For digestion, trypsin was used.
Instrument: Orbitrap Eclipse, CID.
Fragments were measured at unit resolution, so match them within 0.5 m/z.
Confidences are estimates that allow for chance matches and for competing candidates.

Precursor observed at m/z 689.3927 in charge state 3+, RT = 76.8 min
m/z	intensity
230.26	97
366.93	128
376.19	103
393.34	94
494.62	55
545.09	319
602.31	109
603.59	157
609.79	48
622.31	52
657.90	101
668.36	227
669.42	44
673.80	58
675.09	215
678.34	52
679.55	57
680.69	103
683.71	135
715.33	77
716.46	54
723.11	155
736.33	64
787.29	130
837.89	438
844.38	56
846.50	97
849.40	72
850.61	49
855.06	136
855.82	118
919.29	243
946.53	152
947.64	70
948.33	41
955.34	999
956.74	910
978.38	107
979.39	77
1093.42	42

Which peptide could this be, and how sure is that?
* (tmt)-YTQGGLENLELSRK(tmt) (0.99)

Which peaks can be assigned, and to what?
376.19 [y1+] | 366.93 [y4++] | 545.09 [y7++] | 609.79 [y8++] | 723.11 [y11++] | 787.29 [y12++] | 837.89 [y13++] | 393.34 [b1+] | 622.31 [b3+] | 679.55 [b4+] | 736.33 [b5+] | 849.40 [b6+] | 978.38 [b7+] | 603.59 [b9++] | 602.31 [y3-NH3+] | 844.38 [y5-NH3+] | 683.71 [precursor-H2O+++] | 979.39 [b7+ isotope]

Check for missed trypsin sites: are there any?
It contains 1, located after R13.

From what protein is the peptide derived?
ER membrane protein complex subunit 2 (Emc2, Q9CRD2), residues 200 to 213.